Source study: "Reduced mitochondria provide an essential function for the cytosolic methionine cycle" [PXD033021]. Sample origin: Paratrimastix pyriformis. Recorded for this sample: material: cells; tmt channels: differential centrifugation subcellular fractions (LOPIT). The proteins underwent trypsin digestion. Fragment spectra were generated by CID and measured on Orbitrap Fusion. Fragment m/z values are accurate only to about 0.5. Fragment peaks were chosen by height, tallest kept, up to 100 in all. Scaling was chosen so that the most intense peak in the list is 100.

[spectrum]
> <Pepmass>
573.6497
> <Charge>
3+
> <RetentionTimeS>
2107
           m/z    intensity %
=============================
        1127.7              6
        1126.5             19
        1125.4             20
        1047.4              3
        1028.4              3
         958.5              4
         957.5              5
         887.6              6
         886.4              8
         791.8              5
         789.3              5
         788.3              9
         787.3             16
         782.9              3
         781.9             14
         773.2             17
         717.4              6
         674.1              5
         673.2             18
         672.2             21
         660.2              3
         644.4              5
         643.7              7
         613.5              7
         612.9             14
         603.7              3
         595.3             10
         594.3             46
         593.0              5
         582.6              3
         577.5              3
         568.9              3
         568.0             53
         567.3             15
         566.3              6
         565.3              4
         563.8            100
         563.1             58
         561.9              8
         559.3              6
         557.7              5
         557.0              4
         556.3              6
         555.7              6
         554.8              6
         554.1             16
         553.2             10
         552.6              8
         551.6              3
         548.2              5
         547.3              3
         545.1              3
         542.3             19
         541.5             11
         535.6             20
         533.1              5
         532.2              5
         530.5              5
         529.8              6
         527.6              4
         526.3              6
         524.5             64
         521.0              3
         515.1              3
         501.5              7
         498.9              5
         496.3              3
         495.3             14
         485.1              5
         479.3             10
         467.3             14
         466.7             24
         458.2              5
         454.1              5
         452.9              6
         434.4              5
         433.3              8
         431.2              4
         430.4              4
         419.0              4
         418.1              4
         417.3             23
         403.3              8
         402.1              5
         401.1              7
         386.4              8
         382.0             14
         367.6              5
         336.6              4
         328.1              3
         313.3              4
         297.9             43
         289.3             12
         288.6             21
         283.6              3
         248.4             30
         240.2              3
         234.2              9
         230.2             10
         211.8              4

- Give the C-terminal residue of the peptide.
  Arginine, i.e. R.

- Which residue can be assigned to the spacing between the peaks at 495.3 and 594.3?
  A difference of 99.0 is observed; it matches valine (V), residue mass 99.1.

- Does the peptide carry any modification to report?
  Yep: a TMT 6/10/11-plex tag on K2.

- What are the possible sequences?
  HK[+229.1629]VPAAVDHTMQR
Confidence: very strong, 99%
Also possible: none

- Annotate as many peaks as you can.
  248.4 b2 2+, 297.9 b3 2+, 382.0 b5 2+, 417.3 b6 2+, 466.7 b7 2+, 479.3 y8 2+, 495.3 b2, 496.3 b2 iso1, 524.5 b8 2+, 563.1 y10 2+, 568.0 p-H2O 3+, 594.3 b3, 595.3 b3 iso1, 612.9 y11 2+, 672.2 y5, 773.2 b12 2+, 787.3 y6, 788.3 y6 iso1, 886.4 y7, 887.6 y7 iso1, 957.5 y8, 958.5 y8 iso1, 1028.4 y9, 1125.4 y10

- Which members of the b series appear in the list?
  b2, b3, b5, b6, b7, b8 and b12.